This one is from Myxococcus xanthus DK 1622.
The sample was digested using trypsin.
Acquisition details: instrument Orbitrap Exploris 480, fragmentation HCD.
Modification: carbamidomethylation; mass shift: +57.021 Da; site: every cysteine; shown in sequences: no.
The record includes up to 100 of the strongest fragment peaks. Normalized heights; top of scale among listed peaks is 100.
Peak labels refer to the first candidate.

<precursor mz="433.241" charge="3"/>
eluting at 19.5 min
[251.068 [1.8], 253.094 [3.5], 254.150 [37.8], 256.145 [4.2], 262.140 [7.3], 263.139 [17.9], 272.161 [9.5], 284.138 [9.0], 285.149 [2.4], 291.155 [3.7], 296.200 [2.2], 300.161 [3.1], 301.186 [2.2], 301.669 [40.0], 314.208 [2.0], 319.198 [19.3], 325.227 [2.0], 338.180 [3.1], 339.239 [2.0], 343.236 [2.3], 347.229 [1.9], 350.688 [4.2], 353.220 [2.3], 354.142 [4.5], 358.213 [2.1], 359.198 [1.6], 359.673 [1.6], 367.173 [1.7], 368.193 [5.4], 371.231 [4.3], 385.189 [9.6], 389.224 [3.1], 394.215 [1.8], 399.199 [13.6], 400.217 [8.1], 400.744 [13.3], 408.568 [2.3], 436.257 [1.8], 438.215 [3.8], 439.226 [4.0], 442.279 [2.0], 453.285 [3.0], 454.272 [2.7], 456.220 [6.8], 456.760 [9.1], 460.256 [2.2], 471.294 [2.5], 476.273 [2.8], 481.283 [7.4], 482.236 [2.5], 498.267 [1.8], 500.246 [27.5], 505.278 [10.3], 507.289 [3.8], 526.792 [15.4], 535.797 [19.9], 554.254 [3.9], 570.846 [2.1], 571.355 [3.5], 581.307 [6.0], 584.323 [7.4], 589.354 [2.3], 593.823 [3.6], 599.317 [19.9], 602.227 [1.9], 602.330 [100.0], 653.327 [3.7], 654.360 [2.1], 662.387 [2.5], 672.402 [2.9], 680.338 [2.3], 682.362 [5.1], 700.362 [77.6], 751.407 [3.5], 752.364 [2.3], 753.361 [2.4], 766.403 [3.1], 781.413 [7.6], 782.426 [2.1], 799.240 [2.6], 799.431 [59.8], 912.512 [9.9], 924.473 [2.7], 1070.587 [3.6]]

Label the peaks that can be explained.
262.140 [y2] | 399.199 [y3] | 500.246 [y4] | 599.317 [y5] | 300.161 [y5(2+)] | 700.362 [y6] | 350.688 [y6(2+)] | 799.431 [y7] | 400.217 [y7(2+)] | 912.512 [y8] | 456.760 [y8(2+)] | 507.289 [y9(2+)] | 1070.587 [y10] | 535.797 [y10(2+)] | 482.236 [y4-18] | 581.307 [y5-18] | 291.155 [y5-18(2+)] | 682.362 [y6-18] | 781.413 [y7-18] | 526.792 [y10-18(2+)] | 368.193 [b5-18] | 481.283 [b6-18] | 253.094 [int(HD)] | 254.150 [int(IGT-18)] | 272.161 [int(IGT)] | 314.208 [int(TIV)] | 338.180 [int(VTH)] | 354.142 [int(THD)] | 371.231 [int(GTIV)]

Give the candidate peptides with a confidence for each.
GGIGTIVTVTHDK (prob. 0.99)

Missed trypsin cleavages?
No.

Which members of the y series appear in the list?
y2, y3, y4, y5, y6, y7, y8, y9 and y10.

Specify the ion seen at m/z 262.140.
The signal at m/z 262.140 is annotated y2: the last 2 residues (DK), charge 1+.

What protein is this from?
NADPH-dependent 7-cyano-7-deazaguanine reductase (queF, Q1CYT2), residues 117 to 129.